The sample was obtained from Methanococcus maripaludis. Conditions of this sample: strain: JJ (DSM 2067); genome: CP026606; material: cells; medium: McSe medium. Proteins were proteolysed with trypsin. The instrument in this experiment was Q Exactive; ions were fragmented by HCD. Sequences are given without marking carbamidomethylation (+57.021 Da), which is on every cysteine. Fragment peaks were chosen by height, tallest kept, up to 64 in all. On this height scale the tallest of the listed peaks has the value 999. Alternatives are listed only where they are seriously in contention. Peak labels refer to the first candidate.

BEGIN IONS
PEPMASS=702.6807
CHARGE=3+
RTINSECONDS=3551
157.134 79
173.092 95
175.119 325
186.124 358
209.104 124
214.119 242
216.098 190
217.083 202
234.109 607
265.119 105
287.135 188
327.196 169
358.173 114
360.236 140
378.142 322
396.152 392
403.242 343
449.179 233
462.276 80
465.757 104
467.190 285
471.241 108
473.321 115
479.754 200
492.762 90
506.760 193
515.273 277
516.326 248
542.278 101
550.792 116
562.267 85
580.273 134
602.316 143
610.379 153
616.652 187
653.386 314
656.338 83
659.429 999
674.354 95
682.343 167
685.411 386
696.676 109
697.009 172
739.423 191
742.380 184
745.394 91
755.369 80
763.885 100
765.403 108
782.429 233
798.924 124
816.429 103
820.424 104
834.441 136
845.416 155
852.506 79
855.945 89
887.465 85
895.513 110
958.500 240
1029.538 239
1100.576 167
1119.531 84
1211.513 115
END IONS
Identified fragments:
mz,ion
175.119,y1
403.242,y3
516.326,y4
653.386,y5
327.196,y5++
782.429,y6
895.513,y7
656.338,y11++
763.885,y13++
820.424,y14++
855.945,y15++
616.652,y16+++
396.152,b3
467.190,b4
580.273,b5
1211.513,b11
765.403,y6-NH3
755.369,y13-NH3++
378.142,b3-H2O
449.179,b4-H2O
562.267,b5-H2O
696.676,parent-H2O+++
697.009,parent-NH3+++
Putative IDs:
1. EEHAINTTEDALEHIGK(carb)R [85%]
Modifications: carbamylation on K17 | Share of listed intensity explained: 36% | Backbone bonds with an ion: 11 of 17 | Measured neutral mass: 2105.020 Da